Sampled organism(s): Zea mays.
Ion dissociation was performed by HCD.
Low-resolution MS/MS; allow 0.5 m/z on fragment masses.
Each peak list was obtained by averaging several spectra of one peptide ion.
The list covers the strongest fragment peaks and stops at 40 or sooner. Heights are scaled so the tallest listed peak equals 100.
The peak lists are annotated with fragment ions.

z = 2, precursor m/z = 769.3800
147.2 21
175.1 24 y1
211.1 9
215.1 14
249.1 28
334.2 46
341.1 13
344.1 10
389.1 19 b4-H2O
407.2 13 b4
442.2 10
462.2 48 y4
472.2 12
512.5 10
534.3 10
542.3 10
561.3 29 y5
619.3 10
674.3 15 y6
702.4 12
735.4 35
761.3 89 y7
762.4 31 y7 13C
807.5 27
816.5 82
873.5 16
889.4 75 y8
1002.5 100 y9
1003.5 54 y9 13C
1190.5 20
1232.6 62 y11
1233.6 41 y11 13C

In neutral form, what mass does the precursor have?
Evaluating 2 × (m/z − 1.00728) gives 1536.745 Da.

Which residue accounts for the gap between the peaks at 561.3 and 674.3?
The observed gap, 113.0, agrees with the residue mass of leucine or isoleucine (L/I), 113.1.

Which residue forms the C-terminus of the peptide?
Arginine, symbol R.

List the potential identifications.
SAM[Oxidation]TELQSLVAESR (prob. 99%)

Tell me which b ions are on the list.
b4.